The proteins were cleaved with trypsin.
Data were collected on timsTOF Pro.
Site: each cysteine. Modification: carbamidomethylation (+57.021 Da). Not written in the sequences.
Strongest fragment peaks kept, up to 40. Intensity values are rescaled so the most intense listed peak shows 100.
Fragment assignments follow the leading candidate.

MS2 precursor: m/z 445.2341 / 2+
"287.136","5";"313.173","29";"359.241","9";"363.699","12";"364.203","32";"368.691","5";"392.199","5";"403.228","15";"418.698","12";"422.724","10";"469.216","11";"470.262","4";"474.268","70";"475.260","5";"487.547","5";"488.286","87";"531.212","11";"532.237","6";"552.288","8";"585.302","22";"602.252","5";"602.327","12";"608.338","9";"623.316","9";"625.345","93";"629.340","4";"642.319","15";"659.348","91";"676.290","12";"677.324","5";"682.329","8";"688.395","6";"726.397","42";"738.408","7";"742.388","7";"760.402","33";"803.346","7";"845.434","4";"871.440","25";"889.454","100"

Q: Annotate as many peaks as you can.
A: 313.173 is y5^2, 359.241 is y3, 363.699 is y6^2, 488.286 is y4, 531.212 is b4, 602.252 is b5, 625.345 is y5, 726.397 is y6, 889.454 is precursor

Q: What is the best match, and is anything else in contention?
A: YTHEALR (near certain)

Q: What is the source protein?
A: subtilisin (L914_07384, W2NK29), residues 181 to 187; the same sequence is also encoded elsewhere (other genes: 4).

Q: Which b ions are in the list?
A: b4 and b5.

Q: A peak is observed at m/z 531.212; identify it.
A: m/z 531.212 is b4: the first 4 residues (YTHE), charge 1+.

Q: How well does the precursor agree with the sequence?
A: Since the calculated m/z is 445.2300, the error works out to +9.3 ppm.